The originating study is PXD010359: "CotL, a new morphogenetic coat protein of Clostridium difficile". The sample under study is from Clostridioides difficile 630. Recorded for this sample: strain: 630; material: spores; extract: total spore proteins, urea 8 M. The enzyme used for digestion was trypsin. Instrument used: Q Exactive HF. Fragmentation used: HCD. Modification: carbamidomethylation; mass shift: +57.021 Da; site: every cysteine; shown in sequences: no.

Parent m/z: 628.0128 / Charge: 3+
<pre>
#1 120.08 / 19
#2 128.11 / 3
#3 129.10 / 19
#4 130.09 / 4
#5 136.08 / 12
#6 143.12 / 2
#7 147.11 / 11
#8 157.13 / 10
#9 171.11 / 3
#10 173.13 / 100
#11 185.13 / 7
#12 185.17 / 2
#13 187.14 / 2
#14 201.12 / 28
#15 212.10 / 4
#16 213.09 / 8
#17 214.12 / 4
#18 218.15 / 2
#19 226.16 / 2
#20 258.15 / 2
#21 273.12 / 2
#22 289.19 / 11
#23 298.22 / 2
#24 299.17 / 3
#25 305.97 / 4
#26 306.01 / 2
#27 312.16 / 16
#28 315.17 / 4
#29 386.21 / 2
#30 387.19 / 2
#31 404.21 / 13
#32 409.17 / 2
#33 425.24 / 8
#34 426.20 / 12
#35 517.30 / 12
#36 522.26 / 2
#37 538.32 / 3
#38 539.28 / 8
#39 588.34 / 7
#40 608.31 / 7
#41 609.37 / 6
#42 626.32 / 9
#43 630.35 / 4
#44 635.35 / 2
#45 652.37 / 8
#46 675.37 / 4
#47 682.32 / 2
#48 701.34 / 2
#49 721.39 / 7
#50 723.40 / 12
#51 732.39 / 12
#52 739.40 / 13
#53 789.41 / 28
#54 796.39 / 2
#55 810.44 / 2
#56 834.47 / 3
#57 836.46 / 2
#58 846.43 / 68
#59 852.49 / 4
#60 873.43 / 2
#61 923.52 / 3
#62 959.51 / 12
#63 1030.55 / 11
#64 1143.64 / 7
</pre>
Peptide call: SINPDVIIALGGGSAIDAAK
Probability: 0.99
Could also be: none
Molecular formula: C82H140N22O28; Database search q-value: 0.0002; Precursor neutral mass: 1881.017 Da
Peak identities:
<pre>
#1 120.08 / 19 ?
#2 128.11 / 3 ?
#3 129.10 / 19 y1-H2O
#4 130.09 / 4 y1-NH3
#5 136.08 / 12 ?
#6 143.12 / 2 int(LG-CO)
#7 147.11 / 11 y1
#8 157.13 / 10 int(IA-CO)
#9 171.11 / 3 int(LG)
#10 173.13 / 100 a2
#11 185.13 / 7 int(IA)
#12 185.17 / 2 ?
#13 187.14 / 2 ?
#14 201.12 / 28 b2
#15 212.10 / 4 int(NP)
#16 213.09 / 8 int(PD)
#17 214.12 / 4 ?
#18 218.15 / 2 y2
#19 226.16 / 2 ?
#20 258.15 / 2 ?
#21 273.12 / 2 int(GGSA)
#22 289.19 / 11 y3
#23 298.22 / 2 ?
#24 299.17 / 3 int(ALGG)
#25 305.97 / 4 ?
#26 306.01 / 2 ?
#27 312.16 / 16 int(PDV)
#28 315.17 / 4 b3
#29 386.21 / 2 y4-H2O
#30 387.19 / 2 y4-NH3
#31 404.21 / 13 y4
#32 409.17 / 2 ?
#33 425.24 / 8 int(PDVI)
#34 426.20 / 12 int(NPDV)
#35 517.30 / 12 y5
#36 522.26 / 2 ?
#37 538.32 / 3 int(PDVII)
#38 539.28 / 8 ?
#39 588.34 / 7 y6
#40 608.31 / 7 b6-H2O
#41 609.37 / 6 int(PDVIIA)
#42 626.32 / 9 b6
#43 630.35 / 4 ?
#44 635.35 / 2 ?
#45 652.37 / 8 ?
#46 675.37 / 4 y7
#47 682.32 / 2 ?
#48 701.34 / 2 ?
#49 721.39 / 7 b7-H2O
#50 723.40 / 12 ?
#51 732.39 / 12 y8
#52 739.40 / 13 b7
#53 789.41 / 28 y9
#54 796.39 / 2 ?
#55 810.44 / 2 ?
#56 834.47 / 3 b8-H2O
#57 836.46 / 2 ?
#58 846.43 / 68 y10
#59 852.49 / 4 b8
#60 873.43 / 2 ?
#61 923.52 / 3 b9
#62 959.51 / 12 y11
#63 1030.55 / 11 y12
#64 1143.64 / 7 y13
</pre>